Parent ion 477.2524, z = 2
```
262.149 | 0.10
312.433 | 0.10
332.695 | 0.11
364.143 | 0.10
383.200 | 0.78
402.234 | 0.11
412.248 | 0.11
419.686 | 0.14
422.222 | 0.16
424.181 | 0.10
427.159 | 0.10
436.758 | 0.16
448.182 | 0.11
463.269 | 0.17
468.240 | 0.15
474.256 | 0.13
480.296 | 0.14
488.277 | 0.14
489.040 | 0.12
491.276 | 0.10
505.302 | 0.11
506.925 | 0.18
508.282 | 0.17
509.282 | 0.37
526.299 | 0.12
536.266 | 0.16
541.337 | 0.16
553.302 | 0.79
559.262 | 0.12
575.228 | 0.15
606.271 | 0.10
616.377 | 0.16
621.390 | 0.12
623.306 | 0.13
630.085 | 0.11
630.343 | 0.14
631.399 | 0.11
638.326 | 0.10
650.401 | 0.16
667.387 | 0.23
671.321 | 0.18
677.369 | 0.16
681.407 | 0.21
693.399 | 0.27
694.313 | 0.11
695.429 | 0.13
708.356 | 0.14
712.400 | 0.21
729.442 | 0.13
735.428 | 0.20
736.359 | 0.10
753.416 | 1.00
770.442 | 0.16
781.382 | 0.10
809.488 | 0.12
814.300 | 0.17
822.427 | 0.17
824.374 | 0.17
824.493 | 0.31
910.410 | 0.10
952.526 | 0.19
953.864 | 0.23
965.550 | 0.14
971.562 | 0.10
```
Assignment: AESLAVHNI
ID confidence: very strong, 99%
Chemical formula: C41H68N12O14
Calculated mass: 952.4978 Da
Error: -7.9 ppm
Matched intensity: 26%
Cleavages seen: 4 of 8
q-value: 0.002
Species: Homo sapiens
Precursor neutral mass: 952.490 Da
Order not shown by the fragments: A1-E2, S3-L4, A5-V6, N8-I9
Annotated peaks: 383.200 [y3], 468.240 [p-H2O²⁺], 536.266 [y5-NH3], 553.302 [y5], 708.356 [b7], 753.416 [y7]

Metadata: Material from Homo sapiens was analysed. Recorded for this sample: material: pleural effusion cells; clinical group: epithelioid malignant pleural mesothelioma; extract: HLA class I peptides (W6/32 immunoprecipitation). Digestion: none; peptides measured without protease treatment. The mass spectrometer was Bruker Daltonics timsTOF series.